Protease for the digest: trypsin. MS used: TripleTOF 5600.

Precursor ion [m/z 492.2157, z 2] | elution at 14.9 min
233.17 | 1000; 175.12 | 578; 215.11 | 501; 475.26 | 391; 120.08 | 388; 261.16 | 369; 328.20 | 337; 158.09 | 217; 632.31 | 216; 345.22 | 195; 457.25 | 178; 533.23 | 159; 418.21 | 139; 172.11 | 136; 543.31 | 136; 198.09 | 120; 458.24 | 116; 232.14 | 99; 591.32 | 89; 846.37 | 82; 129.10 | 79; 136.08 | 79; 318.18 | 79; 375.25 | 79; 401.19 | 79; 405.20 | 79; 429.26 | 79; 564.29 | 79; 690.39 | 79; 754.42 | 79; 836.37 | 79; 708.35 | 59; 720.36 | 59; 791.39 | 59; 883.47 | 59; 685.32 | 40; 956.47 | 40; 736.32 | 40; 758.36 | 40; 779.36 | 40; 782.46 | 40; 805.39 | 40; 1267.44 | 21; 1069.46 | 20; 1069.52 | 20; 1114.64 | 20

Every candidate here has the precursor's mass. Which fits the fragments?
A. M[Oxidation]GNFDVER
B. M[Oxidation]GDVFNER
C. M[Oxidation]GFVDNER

Answer: C
The b and y ion matches total 3 for A, 4 for B and 6 for C.

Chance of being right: 99%
Interpreted peaks: y1 = 175.12, y3 = 418.21, y4 = 533.23, y5 = 632.31, y6 = 779.36, y7 = 836.37, y1-NH3 = 158.09, imm. F = 120.08